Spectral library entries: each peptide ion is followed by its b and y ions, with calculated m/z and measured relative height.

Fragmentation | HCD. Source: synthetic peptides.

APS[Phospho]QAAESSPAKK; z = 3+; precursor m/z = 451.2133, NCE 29
147.1128 13 y1
169.0972 21 b2
222.1525 38 y4++
265.6685 11 y5++
275.2078 14 y2
309.1845 16 y6++
346.2449 11 y3
443.2976 100 y4
464.1541 23 b4
530.3297 30 y5
535.1912 42 b5
606.2283 25 b6
617.3617 56 y6
735.2709 18 b7
746.4043 32 y7
817.4414 10 y8

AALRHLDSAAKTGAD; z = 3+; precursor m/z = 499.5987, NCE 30
134.0448 12 y1
143.0815 12 b2
205.0819 7 y2
262.1034 2 y3
275.1664 20 b5++
331.7085 17 b6++
360.6798 3 y8++
363.1510 8 y4
389.2219 100 b7++
412.2667 9 b4
432.7379 30 b8++
468.2565 15 b9++
491.2460 18 y5
503.7751 7 b10++
543.2647 3 y11++
549.3256 66 b5
562.2831 38 y6
567.8226 6 b11++
618.3464 6 b12++
621.3153 12 y12++
633.3203 24 y7
646.8571 8 b13++
662.4097 4 b6
677.8573 36 y13++
682.3757 6 b14++
713.3759 17 y14++
720.3522 39 y8
777.4366 8 b7
835.3792 29 y9
864.4686 5 b8
935.5057 4 b9
1006.5428 8 b10

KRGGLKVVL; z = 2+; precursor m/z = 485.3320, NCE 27
231.1703 18 y2
320.7163 7 b6++
370.2505 42 b7++
419.7847 100 b8++
512.3303 2 b5
640.4253 16 b6
739.4937 24 b7

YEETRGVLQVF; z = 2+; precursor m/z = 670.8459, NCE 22
166.0863 20 y1
265.1547 39 y2
293.1132 14 b2
393.2133 10 y3
418.2009 1 b7++
422.1558 3 b3
474.7429 5 b8++
506.2973 7 y4
538.7722 100 b9++
588.3064 62 b10++
679.3046 5 b5
818.4883 1 y7
835.3945 23 b7
919.5359 4 y8
948.4785 33 b8
1048.5786 13 y9
1076.5371 75 b9
1175.6055 12 b10
1177.6212 2 y10

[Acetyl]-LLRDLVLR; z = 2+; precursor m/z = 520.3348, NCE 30
175.1190 100 y1
269.1860 6 b2
288.2030 17 y2
387.2714 8 y3
425.2871 13 b3
442.7874 7 y7++
500.3555 62 y4
540.3140 57 b4
615.3824 34 y5
653.3981 16 b5
752.4665 63 b6
865.5505 83 b7

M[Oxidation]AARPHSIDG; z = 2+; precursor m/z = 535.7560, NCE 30
191.0663 13 y2
219.0798 9 b2
304.1503 8 y3
340.6685 25 b6++
384.1845 100 b7++
440.7265 29 b8++
446.2180 12 b4
498.2400 70 b9++
528.2413 6 y5
625.2940 7 y6
680.3297 28 b6
767.3617 22 b7
781.3951 8 y7
852.4323 16 y8
923.4694 6 y9

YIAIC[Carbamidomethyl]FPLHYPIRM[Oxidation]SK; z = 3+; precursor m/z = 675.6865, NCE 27
277.1547 17 b2
348.1918 10 b3
629.3423 9 y10++
702.8765 8 y11++
747.4182 5 y6
782.8918 30 y12++
839.4338 20 y13++
874.9524 100 y14++
910.4815 3 y7
931.4944 5 y15++
1047.5404 2 y8
1257.6772 3 y10

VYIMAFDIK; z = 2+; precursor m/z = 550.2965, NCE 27
147.1128 3 y1
260.1969 11 y2
263.1390 63 b2
375.2238 4 y3
376.2231 11 b3
419.2306 5 y7++
500.7622 1 y8++
522.2922 7 y4
593.3293 22 y5
724.3698 58 y6
725.3691 16 b6
837.4539 100 y7
1000.5172 18 y8

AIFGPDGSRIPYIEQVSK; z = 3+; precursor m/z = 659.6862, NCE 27
147.1128 2 y1
185.1284 20 b2
234.1448 5 y2
332.1969 4 b3
333.2133 2 y3
389.2183 4 b4
461.2718 2 y4
482.2609 5 y8++
590.3144 3 y5
660.3695 3 y11++
688.8802 16 y12++
703.3985 2 y6
746.3937 7 y13++
794.9201 44 y14++
823.4308 73 y15++
896.9650 100 y16++
963.5146 6 y8
1014.5367 1 b10

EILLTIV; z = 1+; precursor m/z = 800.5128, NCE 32
231.1703 12 y2
243.1339 83 b2
332.2180 5 y3
356.2180 100 b3
445.3021 3 y4
469.3021 18 b4
570.3497 21 b5
683.4338 4 b6

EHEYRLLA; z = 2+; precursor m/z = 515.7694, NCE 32
203.1390 5 y2
267.1088 39 b2
358.1616 7 b5++
396.1514 9 b3
414.7036 7 b6++
451.2481 55 y7++
471.2456 11 b7++
472.3242 12 y4
635.3875 49 y5
715.3158 2 b5
764.4301 100 y6
828.3999 4 b6
901.4890 2 y7

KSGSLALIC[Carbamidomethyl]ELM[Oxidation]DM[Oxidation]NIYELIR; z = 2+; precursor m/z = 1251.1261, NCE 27
175.1190 41 y1
288.2030 15 y2
360.1878 6 b4
401.2871 27 y3
473.2718 21 b5
530.3297 18 y4
544.3090 35 b6
657.3930 56 b7
693.3930 34 y5
770.4771 100 b8
806.4771 9 y6
866.3912 3 y13++
920.5200 11 y7
930.5077 18 b9
1059.5503 26 b10
1067.5554 47 y8
1143.5625 5 y19++
1172.6344 32 b11
1182.5823 23 y9
1319.6698 10 b12
1329.6177 25 y10
1434.6967 31 b13
1442.7018 19 y11
1571.7444 14 y12
1731.7750 52 y13
1808.8591 7 b16
1844.8591 25 y14
1957.9431 11 y15
1971.9225 4 b17

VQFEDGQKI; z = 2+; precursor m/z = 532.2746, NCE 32
132.1019 2 y1
228.1343 57 b2
260.1969 21 y2
375.2027 5 b3
388.2554 2 y3
445.2769 17 y4
482.7404 2 y8++
504.2453 2 b4
560.3038 19 y5
676.2937 1 b6
689.3464 18 y6
836.4149 100 y7
964.4734 7 y8